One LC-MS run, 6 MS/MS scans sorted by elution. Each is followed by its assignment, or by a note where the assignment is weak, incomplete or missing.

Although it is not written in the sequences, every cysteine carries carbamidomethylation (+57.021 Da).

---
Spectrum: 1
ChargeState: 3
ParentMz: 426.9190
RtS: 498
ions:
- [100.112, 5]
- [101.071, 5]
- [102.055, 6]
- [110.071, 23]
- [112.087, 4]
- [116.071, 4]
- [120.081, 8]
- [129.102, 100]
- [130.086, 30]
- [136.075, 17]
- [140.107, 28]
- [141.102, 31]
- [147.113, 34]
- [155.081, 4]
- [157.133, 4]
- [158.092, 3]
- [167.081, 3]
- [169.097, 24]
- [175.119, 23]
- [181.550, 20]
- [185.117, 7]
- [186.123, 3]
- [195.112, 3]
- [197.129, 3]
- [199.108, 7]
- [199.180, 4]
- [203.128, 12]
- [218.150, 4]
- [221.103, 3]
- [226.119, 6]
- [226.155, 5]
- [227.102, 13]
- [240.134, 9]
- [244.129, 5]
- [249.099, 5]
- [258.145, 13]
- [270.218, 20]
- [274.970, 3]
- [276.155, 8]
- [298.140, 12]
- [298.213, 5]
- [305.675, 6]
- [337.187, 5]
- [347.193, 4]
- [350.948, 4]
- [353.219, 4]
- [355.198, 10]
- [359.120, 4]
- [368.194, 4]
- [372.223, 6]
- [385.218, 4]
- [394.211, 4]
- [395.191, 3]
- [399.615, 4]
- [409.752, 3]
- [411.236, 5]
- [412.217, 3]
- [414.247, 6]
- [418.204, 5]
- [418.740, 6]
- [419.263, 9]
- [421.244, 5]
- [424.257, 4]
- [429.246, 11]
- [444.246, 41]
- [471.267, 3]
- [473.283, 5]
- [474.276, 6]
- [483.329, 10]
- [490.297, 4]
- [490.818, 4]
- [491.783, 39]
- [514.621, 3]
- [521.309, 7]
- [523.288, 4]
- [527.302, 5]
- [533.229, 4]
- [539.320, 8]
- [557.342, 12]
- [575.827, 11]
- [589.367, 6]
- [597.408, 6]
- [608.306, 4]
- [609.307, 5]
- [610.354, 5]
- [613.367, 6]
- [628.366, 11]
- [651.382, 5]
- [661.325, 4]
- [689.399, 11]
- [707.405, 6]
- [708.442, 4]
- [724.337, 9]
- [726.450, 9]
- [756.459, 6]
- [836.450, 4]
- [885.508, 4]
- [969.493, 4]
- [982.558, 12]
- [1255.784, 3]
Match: KPAPEKK[Propionyl]PAEK (prob. 90%)
Species: Homo sapiens
Observed mass: 1277.735 Da
Order not shown by the fragments: none
Explained peaks:
y1+ 147.113
y2+ 276.155
y3+ 347.193
y4+ 444.246
y5+ 628.366
y6+ 756.459
y7+ 885.508
y8+ 982.558
y8++ 491.783
y9++ 527.302
y10++ 575.827
b2+ 226.155
b5+ 523.288
b6+ 651.382
y1-H2O+ 129.102
y1-NH3+ 130.086
y2-H2O+ 258.145
y5-H2O+ 610.354
p-NH3+++ 421.244
int. APE 298.140
int. PEK-H2O 337.187
int. K[Propionyl]PA 353.219
int. PEK 355.198
int. PAPE 395.191
int. PEKK[Propionyl] 539.320
int. PAPEKK[Propionyl] 707.405
E immonium 102.055

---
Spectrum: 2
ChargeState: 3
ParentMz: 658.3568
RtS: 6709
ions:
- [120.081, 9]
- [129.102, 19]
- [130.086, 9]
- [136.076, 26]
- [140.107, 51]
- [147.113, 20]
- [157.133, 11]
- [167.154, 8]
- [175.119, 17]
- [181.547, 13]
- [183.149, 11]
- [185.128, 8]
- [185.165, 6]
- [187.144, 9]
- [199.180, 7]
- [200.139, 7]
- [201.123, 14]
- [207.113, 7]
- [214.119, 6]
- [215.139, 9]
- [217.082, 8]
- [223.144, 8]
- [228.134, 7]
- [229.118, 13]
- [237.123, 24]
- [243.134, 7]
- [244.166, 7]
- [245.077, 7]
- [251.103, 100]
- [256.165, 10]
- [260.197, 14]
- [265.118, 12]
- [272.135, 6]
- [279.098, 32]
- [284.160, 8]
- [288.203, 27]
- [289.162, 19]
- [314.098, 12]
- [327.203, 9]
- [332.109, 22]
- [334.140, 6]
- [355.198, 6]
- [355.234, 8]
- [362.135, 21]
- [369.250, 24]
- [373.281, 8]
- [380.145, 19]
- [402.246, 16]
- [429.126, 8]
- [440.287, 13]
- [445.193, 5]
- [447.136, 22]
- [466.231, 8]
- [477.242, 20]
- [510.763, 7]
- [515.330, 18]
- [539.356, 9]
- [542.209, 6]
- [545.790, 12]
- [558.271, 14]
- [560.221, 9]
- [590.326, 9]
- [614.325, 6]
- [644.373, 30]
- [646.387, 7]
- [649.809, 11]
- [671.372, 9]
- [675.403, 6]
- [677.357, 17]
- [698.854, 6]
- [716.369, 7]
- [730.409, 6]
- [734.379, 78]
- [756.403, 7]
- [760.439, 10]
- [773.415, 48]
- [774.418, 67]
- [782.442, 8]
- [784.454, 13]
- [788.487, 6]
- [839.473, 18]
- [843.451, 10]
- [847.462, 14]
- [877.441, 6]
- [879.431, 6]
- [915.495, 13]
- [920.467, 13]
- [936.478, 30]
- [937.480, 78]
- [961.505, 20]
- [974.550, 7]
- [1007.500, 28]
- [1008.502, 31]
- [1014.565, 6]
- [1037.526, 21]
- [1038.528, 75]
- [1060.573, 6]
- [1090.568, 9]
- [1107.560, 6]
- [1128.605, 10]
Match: IAK[Propionyl]AVNEK[Propionyl]SCNCLLLK (prob. 40%)
Observed mass: 1972.049 Da
Explained peaks:
y1+ 147.113
y2+ 260.197
y3+ 373.281
y3++ 187.144
y6+ 760.439
y7+ 920.467
y8+ 1007.500
b2+ 185.128
b3+ 369.250
b4+ 440.287
b5+ 539.356
b6++ 327.203
b7+ 782.442
y1-H2O+ 129.102
y1-NH3+ 130.086
a2+ 157.133
y8+ isotope 1008.502

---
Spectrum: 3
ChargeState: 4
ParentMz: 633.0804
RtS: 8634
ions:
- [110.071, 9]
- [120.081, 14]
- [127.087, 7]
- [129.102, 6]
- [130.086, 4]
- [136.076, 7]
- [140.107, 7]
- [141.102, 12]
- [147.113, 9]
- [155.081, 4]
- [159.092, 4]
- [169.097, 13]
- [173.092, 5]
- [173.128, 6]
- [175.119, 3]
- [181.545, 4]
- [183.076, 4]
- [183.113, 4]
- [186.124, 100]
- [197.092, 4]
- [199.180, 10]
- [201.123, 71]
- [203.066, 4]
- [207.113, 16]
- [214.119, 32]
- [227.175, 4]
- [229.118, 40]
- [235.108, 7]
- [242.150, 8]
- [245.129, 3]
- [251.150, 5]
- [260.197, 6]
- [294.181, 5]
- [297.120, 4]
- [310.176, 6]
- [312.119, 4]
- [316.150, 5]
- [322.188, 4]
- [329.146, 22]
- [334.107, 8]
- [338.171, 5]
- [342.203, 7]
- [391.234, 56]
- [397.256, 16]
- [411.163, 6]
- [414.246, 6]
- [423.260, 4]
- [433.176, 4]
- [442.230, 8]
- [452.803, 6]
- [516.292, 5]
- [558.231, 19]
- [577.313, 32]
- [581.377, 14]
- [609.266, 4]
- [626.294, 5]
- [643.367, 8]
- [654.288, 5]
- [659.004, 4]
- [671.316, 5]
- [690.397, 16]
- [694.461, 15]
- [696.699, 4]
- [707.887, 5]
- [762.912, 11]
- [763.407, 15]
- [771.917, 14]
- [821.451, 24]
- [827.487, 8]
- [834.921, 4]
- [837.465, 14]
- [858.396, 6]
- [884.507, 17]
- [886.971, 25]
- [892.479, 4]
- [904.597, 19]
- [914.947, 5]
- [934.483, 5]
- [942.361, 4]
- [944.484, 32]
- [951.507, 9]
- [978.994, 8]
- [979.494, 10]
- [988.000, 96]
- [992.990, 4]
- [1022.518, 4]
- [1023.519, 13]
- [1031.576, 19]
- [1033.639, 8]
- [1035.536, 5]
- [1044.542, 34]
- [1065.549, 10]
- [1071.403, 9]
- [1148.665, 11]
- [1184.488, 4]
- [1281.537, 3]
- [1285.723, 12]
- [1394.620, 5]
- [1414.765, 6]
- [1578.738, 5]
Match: NVDLLSDMVQEHDEPILK[Propionyl]HLK (prob. 90%)
Species: Homo sapiens
Observed mass: 2528.292 Da
Order not shown by the fragments: N1-V2, P15-I16
Explained peaks:
y1+ 147.113
y2+ 260.197
y3+ 397.256
y4+ 581.377
y5+ 694.461
y7+ 904.597
y7++ 452.803
y8+ 1033.639
y9+ 1148.665
y10+ 1285.723
y10++ 643.367
y11+ 1414.765
y11++ 707.887
y12++ 771.917
y13++ 821.451
y14++ 886.971
y15++ 944.484
y16++ 988.000
y16+++ 659.004
y17++ 1044.542
y17+++ 696.699
b2+ 214.119
b3+ 329.146
b4+ 442.230
y1-H2O+ 129.102
y1-NH3+ 130.086
y12-H2O++ 762.912
y12-NH3++ 763.407
y16-H2O++ 978.994
y16-NH3++ 979.494
y17-H2O++ 1035.536
b2-NH3+ 197.092
b3-NH3+ 312.119
a2+ 186.124
int. LS-CO 173.128
int. LS-H2O 183.113
int. LL-CO 199.180
int. LS 201.123
int. SD 203.066
int. LL 227.175
int. DL 229.118
int. HL 251.150
int. LSD 316.150
int. K[Propionyl]H 322.188
int. SDM 334.107
int. DLL 342.203
int. SDMV 433.176
H immonium 110.071

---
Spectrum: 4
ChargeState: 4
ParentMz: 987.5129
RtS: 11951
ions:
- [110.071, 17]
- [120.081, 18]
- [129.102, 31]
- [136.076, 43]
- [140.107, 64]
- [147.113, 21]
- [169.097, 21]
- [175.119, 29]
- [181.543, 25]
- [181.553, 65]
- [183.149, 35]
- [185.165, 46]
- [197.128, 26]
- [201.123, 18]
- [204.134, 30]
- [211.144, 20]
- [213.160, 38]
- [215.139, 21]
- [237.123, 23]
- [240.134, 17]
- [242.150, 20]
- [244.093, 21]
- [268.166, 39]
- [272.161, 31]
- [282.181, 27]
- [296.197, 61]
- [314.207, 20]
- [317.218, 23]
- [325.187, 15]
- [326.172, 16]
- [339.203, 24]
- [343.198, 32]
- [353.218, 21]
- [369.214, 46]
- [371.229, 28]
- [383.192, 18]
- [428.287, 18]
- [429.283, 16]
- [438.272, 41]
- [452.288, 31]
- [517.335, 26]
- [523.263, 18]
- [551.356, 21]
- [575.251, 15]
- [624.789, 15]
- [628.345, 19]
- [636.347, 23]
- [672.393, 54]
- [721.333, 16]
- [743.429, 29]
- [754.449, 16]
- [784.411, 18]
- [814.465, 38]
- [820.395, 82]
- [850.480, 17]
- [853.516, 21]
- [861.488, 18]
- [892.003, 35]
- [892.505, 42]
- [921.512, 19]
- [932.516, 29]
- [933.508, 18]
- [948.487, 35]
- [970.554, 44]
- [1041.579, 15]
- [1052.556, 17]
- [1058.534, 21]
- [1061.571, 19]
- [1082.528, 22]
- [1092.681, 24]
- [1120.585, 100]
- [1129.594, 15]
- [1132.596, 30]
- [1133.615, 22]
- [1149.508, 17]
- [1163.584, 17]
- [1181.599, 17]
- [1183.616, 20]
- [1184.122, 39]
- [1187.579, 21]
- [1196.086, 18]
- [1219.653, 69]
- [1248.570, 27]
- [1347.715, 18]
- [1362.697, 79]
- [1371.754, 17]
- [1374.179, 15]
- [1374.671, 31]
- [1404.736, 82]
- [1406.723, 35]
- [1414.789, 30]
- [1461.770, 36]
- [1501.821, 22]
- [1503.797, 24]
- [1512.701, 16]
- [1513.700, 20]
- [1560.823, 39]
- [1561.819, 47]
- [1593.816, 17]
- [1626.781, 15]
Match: YTPTQQGNMQVLVTYGGDPIPK[Propionyl]SPFTVGVAAPLDLSK as its M+1 isotope (prob. 40%)
Observed mass: 3946.022 Da (M+1 peak)
Explained peaks:
y1+ 147.113
y6+ 672.393
y7+ 743.429
y8+ 814.465
y10+ 970.554
y14+ 1414.789
y15+ 1501.821
y17++ 892.003
b10+ 1149.508
b11+ 1248.570
y1-H2O+ 129.102
y23-H2O++ 1184.122
a2+ 237.123
F immonium 120.081
Y immonium 136.076
y17++ isotope 892.505

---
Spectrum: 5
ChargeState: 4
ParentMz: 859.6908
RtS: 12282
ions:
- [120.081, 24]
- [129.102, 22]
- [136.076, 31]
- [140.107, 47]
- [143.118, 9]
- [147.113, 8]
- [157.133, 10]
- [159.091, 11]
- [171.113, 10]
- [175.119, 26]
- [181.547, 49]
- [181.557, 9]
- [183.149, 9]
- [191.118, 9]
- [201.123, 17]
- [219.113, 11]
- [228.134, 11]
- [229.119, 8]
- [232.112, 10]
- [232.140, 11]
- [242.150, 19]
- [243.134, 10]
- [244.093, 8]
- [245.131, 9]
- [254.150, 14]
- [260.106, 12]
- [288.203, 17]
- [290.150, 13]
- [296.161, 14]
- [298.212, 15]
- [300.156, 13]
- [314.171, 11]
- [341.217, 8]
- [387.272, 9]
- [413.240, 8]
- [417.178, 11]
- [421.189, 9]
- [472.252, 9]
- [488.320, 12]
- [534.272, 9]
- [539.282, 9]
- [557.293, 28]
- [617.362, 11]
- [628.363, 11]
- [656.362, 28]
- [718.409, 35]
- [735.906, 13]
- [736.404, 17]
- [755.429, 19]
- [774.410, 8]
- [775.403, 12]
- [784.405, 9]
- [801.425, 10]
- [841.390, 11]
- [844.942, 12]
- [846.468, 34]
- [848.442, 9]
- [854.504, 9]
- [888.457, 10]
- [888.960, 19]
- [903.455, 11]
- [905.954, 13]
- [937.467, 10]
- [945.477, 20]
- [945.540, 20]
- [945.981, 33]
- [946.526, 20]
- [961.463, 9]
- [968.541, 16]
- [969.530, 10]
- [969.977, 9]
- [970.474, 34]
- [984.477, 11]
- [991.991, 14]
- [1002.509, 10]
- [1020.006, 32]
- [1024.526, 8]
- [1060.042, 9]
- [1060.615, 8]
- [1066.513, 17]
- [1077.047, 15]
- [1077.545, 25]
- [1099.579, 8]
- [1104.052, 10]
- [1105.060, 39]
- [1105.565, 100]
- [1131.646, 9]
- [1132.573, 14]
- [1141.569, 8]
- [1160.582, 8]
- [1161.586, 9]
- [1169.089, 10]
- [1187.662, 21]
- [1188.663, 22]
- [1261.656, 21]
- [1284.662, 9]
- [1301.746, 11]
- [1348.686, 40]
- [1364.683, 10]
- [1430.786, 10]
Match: AFAMIIDK[Propionyl]LEEDINSSMTNSTAASRPPVTLR as its M+1 isotope (prob. 40%)
Observed mass: 3434.734 Da (M+1 peak)
Explained peaks:
y1+ 175.119
y2+ 288.203
y4+ 488.320
y12++ 628.363
y14++ 735.906
y15++ 801.425
y16++ 844.942
y17++ 888.457
y18++ 945.477
b2+ 219.113
b3+ 290.150
b4+ 421.189
b5+ 534.272
a2+ 191.118
F immonium 120.081
y14++ isotope 736.404
y17++ isotope 888.960
y18++ isotope 945.981

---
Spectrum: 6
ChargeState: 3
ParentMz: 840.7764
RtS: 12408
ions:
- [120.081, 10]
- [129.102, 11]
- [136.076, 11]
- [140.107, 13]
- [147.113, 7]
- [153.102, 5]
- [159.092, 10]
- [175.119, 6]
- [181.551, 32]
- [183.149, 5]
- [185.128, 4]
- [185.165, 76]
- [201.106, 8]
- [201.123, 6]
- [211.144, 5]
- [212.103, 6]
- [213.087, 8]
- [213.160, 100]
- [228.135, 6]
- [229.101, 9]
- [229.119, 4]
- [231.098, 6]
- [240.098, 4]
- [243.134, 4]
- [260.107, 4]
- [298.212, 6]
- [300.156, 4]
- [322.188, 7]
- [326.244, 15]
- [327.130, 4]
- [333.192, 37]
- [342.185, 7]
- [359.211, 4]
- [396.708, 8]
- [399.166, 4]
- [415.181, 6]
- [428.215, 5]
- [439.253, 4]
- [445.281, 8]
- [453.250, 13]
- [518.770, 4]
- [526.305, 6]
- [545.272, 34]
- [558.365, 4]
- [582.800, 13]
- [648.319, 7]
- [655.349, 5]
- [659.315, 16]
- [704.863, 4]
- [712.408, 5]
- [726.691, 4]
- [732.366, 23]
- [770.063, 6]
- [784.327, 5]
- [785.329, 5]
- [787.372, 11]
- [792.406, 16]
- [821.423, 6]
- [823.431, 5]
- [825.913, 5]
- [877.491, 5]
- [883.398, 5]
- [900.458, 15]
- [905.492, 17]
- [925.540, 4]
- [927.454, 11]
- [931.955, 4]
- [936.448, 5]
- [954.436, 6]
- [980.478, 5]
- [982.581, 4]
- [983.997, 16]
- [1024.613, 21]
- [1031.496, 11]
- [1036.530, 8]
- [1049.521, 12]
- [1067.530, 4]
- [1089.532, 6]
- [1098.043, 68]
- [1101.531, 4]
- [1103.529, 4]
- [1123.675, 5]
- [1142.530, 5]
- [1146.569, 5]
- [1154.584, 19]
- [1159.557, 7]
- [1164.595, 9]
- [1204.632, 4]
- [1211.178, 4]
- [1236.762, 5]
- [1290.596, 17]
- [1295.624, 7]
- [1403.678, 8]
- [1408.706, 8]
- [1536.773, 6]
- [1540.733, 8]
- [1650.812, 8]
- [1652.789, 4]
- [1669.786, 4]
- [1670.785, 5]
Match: LVLPMIK[Propionyl]EHIMQMLQNPDWK (prob. 90%)
Species: Homo sapiens
Observed mass: 2519.307 Da
Order not shown by the fragments: L1-V2, P17-D18
Explained peaks:
y1+ 147.113
y2+ 333.192
y4+ 545.272
y5+ 659.315
y6+ 787.372
y7+ 900.458
y8+ 1031.496
y9+ 1159.557
y10+ 1290.596
y11+ 1403.678
y12+ 1540.733
y13+ 1669.786
y14++ 927.454
y15++ 983.997
y16++ 1049.521
y17++ 1098.043
y17+++ 732.366
y18++ 1154.584
y18+++ 770.063
b2+ 213.160
b3+ 326.244
y1-H2O+ 129.102
y9-NH3+ 1142.530
y17-NH3++ 1089.532
a2+ 185.165
int. LP-CO 183.149
int. PM-CO 201.106
int. LP 211.144
int. NP 212.103
int. PD 213.087
int. PM 229.101
int. MQ 260.107
int. IK[Propionyl] 298.212
int. NPD 327.130
int. LPM 342.185
int. PDW 399.166
int. PMIK[Propionyl] 526.305
int. PMIK[Propionyl]E 655.349
int. PMIK[Propionyl]EH 792.406
W immonium 159.092
y13+ isotope 1670.785

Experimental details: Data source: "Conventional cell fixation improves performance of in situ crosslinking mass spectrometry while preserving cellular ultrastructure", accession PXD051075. Organisms in this study: Escherichia coli and Homo sapiens. Conditions of this sample: strain: A549; material: cells; treatment: no fixation; dose: 1 mM labeling reagent; time: 30 min labeling; medium: Ham's F-12K with 10% FBS. Proteins were cut into peptides with trypsin. The spectra come from Orbitrap Eclipse, and fragmentation was by HCD.